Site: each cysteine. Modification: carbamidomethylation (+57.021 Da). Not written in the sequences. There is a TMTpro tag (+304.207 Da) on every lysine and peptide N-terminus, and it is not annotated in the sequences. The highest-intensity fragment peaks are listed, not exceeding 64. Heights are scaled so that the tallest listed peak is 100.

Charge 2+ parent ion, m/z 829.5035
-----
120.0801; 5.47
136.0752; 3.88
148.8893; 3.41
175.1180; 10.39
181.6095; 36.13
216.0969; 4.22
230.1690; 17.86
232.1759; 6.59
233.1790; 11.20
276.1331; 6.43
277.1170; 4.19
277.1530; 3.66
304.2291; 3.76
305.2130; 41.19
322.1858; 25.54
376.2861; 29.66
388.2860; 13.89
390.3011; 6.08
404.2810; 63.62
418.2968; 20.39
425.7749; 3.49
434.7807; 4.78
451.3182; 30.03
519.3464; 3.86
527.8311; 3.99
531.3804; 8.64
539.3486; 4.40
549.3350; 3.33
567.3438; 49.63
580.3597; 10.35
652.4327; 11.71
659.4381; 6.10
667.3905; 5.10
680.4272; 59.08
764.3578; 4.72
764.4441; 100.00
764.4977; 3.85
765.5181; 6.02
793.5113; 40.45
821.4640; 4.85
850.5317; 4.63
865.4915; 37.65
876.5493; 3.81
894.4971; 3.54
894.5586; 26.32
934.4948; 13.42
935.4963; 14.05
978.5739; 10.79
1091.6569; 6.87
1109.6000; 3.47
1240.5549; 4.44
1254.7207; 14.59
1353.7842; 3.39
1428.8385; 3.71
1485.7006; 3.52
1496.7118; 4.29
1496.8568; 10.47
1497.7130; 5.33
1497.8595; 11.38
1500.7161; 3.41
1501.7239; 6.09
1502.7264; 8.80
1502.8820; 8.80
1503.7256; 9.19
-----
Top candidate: VYLITPSEK
Conf.: firm, 99%
Calculated mass: 1656.9948 Da
Precursor mass error: -1.4 ppm
Intensity explained: 62%
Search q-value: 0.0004
Protein match: Syntaxin-binding protein 1 (STXBP1, P61764)
Order taken from the database: none
Labelled peaks:
451.3182 y1
580.3597 y2
667.3905 y3
764.4441 y4
865.4915 y5
978.5739 y6
1091.6569 y7
1254.7207 y8
404.2810 b1
567.3438 b2
680.4272 b3
793.5113 b4
894.5586 b5
549.3350 b2-H2O
876.5493 b5-H2O
376.2861 a1
539.3486 a2
652.4327 a3
765.5181 a4
277.1530 int(YL)
136.0752 immonium Y
305.2130 tag ion

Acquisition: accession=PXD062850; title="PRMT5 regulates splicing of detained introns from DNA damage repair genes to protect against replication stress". Sample species: Homo sapiens. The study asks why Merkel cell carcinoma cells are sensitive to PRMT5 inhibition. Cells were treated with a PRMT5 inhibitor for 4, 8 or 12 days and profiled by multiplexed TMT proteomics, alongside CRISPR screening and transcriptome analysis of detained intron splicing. Sample details: material: Merkel cell carcinoma cells. The proteins underwent trypsin digestion. Fragment spectra were generated by HCD and measured on Orbitrap Eclipse.